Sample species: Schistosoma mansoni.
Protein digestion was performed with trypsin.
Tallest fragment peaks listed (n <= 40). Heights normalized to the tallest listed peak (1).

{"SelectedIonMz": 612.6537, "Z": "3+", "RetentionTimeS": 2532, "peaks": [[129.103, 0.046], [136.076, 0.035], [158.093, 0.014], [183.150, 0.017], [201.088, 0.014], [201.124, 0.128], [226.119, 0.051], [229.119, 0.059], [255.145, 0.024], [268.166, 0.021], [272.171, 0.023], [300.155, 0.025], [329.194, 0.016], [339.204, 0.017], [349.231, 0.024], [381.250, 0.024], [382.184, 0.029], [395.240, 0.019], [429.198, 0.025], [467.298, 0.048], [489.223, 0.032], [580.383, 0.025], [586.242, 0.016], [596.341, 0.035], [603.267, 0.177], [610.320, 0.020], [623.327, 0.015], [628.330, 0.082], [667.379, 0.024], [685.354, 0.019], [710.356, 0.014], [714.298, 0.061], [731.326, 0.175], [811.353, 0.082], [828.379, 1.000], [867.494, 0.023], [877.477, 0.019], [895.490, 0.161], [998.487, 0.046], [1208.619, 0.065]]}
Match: DLAEKAPIGIPQNC[+57.0215]GPR - 0.99
PTMs: carbamidomethylation on C14
Molecular formula: C78H130N24O25S
Monoisotopic mass: 1834.9360 Da
Precursor error: +1.8 ppm
Explained intensity: 87%
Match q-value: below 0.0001
Species: Schistosoma mansoni
Peak labels: [(828.38, "y7"), (603.27, "y5"), (731.33, "y6"), (895.49, "b9"), (201.12, "a2"), (811.35, "y7-NH3"), (628.33, "b6"), (1208.62, "y11"), (714.30, "y6-NH3"), (229.12, "b2"), (226.12, "internal-PQ"), (998.49, "y9"), (489.22, "y4"), (300.16, "b3"), (429.20, "b4"), (255.15, "y2-NH3"), (381.25, "internal-PIGI"), (272.17, "y2"), (867.49, "a9"), (268.17, "internal-PIG"), (610.32, "b6-H2O"), (877.48, "b9-H2O"), (339.20, "internal-IPQ"), (329.19, "y3"), (586.24, "y5-NH3"), (158.09, "y1-NH3"), (201.09, "internal-AE")]